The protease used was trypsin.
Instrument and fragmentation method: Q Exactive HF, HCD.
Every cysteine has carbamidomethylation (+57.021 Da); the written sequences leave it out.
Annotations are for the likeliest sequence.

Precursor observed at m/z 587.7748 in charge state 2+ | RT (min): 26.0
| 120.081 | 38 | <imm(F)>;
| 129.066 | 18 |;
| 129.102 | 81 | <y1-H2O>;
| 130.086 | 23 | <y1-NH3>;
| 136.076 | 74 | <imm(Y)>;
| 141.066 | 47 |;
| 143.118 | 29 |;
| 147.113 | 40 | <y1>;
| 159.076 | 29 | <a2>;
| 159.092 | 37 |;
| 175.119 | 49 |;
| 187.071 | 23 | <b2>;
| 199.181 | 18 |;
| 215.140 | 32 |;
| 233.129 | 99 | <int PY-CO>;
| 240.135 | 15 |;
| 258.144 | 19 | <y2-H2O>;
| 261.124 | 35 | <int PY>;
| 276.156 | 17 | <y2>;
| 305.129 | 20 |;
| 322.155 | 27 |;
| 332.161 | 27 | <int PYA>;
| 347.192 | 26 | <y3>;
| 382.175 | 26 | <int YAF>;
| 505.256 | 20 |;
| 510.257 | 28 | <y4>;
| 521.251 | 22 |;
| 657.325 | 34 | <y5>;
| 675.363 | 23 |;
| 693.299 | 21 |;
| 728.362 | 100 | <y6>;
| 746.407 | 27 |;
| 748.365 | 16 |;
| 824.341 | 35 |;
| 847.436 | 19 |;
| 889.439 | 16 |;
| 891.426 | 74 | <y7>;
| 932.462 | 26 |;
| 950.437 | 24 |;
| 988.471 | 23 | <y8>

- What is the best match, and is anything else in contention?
  1. ADPYAFYAEK (confidence 99%)

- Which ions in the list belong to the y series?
  y1, y2, y3, y4, y5, y6, y7 and y8.

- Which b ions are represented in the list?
  b2.